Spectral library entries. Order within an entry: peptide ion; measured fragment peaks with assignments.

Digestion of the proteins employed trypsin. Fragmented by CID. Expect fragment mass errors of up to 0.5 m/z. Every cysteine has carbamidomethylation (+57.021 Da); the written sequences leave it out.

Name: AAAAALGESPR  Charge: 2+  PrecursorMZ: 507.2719
173.09   3
201.01   4
214.01   6 <b3>
225.10   3
257.28   4
261.17   3
272.10   19 <y2>
279.05   5
285.10   13 <b4>
328.22   8
356.11   19 <b5>
359.16   28 <y3>
360.12   7 <y3 iso1>
385.57   3
396.13   3
406.39   5
412.97   4
413.92   21
416.11   5
417.05   4
421.08   5
424.21   3
426.17   3
434.25   3
435.27   5
436.13   7
436.83   6
441.29   12 <a6>
453.56   3
454.52   7
455.24   5
457.64   5
461.28   4
466.13   4
468.02   4
469.27   85 <b6>
470.26   16 <b6 iso1>
471.20   7
472.17   19
475.51   12
477.01   4
479.92   7
480.57   5
481.39   8
484.51   5
485.31   8
486.70   8
487.37   4
488.29   20 <y4>
489.12   19
490.04   23
491.01   18
491.89   3
493.87   4
494.89   4
495.68   15
498.05   98 <precursor-18^2+>
498.77   52
500.91   11
526.39   10 <b7>
529.19   3
539.40   3
545.24   100 <y5>
546.18   25 <y5 iso1>
560.38   4
598.23   3
599.31   10
600.31   6
621.82   4
631.29   4
639.70   9
640.34   8 <y6-18>
644.18   3
655.29   26 <b8>
656.23   7 <b8 iso1>
657.17   3
658.34   34 <y6>
659.33   11 <y6 iso1>
666.34   3
670.29   5
675.09   3
728.51   5
729.40   26 <y7>
730.36   6 <y7 iso1>
742.42   22 <b9>
743.36   4 <b9 iso1>
750.33   4
751.41   5
752.39   3
800.46   7 <y8>
812.44   23
813.48   12
826.51   6
827.56   20
828.41   4
866.62   3
867.39   3
871.45   3 <y9>
872.41   3
884.44   3
Assignment confidence: almost certain, 99%

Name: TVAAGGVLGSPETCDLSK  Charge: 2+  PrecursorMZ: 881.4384
439.21   7 <b6-18>
529.34   7
530.46   7
538.26   24 <b7-18>
539.27   7
556.23   7 <b7>
598.11   7
651.35   41 <b8-18>
652.35   11 <b8-18 iso1>
667.21   7
669.30   24 <b8>
673.02   63
674.14   44
684.32   14
685.09   22
685.98   17
699.10   10
701.45   9
708.41   30 <b9-18>
709.28   7 <b9-18 iso1>
716.29   31
723.16   10
726.50   7 <b9>
731.50   9
746.12   9 <y15^2+>
749.33   11
751.14   8
752.30   7
754.47   8
758.34   10
759.83   14
760.94   8
767.49   20
769.40   8
771.53   8
777.41   15
781.55   39 <y16^2+>
783.50   8
788.51   15
791.93   7
795.53   23 <b10-18>
796.43   8 <b10-18 iso1>
799.00   11
804.12   8
813.45   16 <b10>
814.37   7 <b10 iso1>
821.44   8
823.18   19
824.05   8
828.31   37
829.47   8
830.47   15
831.76   23
832.47   30
833.29   7
836.48   13
837.28   15
839.75   19
840.93   41
843.25   7
844.20   6
845.07   16
845.76   25
846.44   16
847.11   12
849.20   14
850.07   8
851.26   11
853.27   16
854.28   20
855.00   14
856.04   19
858.25   7
859.67   8
861.21   16
862.09   13
863.18   50
864.04   74
865.31   27
868.39   10
869.37   15
871.73   15
872.58   57 <precursor-18^2+>
949.43   69 <y8>
950.33   12 <y8 iso1>
957.39   9
1036.46   40 <y9>
1050.58   7
1093.43   100 <y10>
1094.40   34 <y10 iso1>
1140.54   7 <b13>
1188.54   13 <y11-18>
1189.58   7
1206.59   59 <y11>
1207.55   18 <y11 iso1>
1248.63   9
1305.60   8 <y12>
1362.61   7 <y13>
1419.72   12 <y14>
1528.64   11 <b16>
Assignment confidence: almost certain, 99%